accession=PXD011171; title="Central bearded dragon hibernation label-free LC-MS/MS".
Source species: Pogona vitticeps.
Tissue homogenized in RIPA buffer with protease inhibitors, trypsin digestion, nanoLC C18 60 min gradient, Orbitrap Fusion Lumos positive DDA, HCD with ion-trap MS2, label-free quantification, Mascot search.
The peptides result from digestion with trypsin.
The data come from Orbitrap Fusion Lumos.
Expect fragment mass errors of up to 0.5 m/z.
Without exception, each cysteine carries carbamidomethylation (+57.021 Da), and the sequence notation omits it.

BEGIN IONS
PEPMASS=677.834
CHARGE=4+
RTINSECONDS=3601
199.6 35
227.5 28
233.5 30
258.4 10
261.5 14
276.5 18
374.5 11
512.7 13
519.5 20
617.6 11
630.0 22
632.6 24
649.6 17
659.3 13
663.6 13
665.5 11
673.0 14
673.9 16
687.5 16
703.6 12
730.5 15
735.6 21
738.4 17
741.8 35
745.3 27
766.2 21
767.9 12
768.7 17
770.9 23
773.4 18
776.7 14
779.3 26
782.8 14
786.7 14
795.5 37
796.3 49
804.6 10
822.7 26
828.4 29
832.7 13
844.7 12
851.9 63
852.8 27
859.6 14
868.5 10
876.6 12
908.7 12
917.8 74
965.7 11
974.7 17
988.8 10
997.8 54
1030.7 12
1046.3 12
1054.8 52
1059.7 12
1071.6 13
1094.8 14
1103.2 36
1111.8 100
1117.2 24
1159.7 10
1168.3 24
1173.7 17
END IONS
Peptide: ILFINNCMLTDDARYHVIAGDEK [0.99]
Monoisotopic mass: 2707.3098 Da
Intensity explained: 48%
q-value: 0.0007
Protein's organism: Pogona vitticeps
Precursor neutral mass: 2707.307 Da
Peak identities:
| m/z | ion |
|---|---|
| 199.6 | a(2) |
| 227.5 | b(2) |
| 258.4 | y(2)-H2O |
| 276.5 | y(2) |
| 374.5 | b(3) |
| 519.5 | y(5) |
| 630.0 | y(11)++ |
| 632.6 | y(6) |
| 741.8 | y(19)+++ |
| 745.3 | y(13)++ |
| 795.5 | y(14)++ |
| 828.4 | y(21)+++ |
| 851.9 | y(15)++ |
| 868.5 | y(8) |
| 917.8 | y(16)++ |
| 988.8 | b(8)-H2O or y(17)-H2O++ |
| 997.8 | y(17)++ |
| 1054.8 | y(18)++ |
| 1111.8 | y(19)++ |
| 1168.3 | y(20)++ |